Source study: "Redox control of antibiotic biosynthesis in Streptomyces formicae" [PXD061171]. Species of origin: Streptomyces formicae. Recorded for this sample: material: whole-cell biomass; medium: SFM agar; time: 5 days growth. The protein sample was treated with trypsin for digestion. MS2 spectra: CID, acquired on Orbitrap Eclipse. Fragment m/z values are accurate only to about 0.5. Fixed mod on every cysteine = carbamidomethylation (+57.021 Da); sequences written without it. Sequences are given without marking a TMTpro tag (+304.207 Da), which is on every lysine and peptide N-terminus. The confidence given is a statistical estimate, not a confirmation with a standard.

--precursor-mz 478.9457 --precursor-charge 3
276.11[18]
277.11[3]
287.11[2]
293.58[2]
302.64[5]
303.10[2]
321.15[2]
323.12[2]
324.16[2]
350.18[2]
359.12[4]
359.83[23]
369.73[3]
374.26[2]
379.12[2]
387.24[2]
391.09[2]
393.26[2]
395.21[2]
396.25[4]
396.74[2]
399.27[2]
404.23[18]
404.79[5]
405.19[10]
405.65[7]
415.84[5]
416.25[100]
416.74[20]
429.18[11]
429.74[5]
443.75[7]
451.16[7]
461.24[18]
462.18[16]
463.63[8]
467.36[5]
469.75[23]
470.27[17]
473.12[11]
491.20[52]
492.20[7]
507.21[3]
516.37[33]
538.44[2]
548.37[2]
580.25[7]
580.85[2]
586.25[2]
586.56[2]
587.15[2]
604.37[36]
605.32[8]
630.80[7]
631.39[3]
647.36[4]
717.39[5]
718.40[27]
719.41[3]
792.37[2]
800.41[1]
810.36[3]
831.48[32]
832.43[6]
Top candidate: GAVDALISQTR
Probability: 0.99
Chemical formula: C55[13C]7H108N16[15N]2O20; Error: -0.7 ppm; Backbone bonds with an ion: 6 of 10; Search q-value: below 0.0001
Marked peaks: y2 at 276.11 | y5^2 at 302.64 | b5^2 at 359.83 | y3 at 404.23 | b6^2 at 416.25 | y4 at 491.20 | y4 M+1 at 492.20 | b8^2 at 516.37 | y5 at 604.37 | y5 M+1 at 605.32 | b4 at 647.36 | y6 at 717.39 | b5 at 718.40 | b5 M+1 at 719.41 | b6 at 831.48 | b6 M+1 at 832.43